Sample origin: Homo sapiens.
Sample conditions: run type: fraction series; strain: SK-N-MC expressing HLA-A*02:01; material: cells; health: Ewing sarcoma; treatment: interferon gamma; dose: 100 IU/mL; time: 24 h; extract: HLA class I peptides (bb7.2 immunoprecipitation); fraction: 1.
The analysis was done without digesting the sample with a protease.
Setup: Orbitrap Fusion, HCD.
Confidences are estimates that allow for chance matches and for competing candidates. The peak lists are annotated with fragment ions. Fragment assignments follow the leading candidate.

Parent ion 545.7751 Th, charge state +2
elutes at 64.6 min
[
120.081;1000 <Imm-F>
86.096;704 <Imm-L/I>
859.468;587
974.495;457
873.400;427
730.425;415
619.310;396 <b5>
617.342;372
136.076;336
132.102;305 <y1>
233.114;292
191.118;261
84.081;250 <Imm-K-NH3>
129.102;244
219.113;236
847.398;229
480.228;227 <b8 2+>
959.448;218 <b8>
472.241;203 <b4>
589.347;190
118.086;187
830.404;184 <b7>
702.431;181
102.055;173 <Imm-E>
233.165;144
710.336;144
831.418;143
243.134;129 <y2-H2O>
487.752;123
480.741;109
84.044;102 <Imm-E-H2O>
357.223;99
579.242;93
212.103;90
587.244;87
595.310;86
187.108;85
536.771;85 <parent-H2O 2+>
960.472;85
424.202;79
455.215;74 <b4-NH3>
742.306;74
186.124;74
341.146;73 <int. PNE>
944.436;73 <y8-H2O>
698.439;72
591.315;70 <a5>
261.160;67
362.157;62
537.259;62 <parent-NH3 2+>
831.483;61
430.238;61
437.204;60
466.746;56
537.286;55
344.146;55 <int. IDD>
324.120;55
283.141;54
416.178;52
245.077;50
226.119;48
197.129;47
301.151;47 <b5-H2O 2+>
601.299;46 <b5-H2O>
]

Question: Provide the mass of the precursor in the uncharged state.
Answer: 1089.536 Da = 2 × (m/z − 1.00728).

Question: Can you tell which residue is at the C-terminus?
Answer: The residue is leucine or isoleucine (L/I).

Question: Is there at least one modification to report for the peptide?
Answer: No reportable modification.

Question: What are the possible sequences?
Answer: KIDDFPNEL
Match probability: 98%
Apparently also in the isolation window: RLSPYLEDV, 2+, precursor 546.29. Ions: y1 = 118.09, y2 = 233.11, b3 = 357.22, y3 = 362.16, b5 = 617.34, b6 = 730.43, b7 = 859.47, b8 = 974.50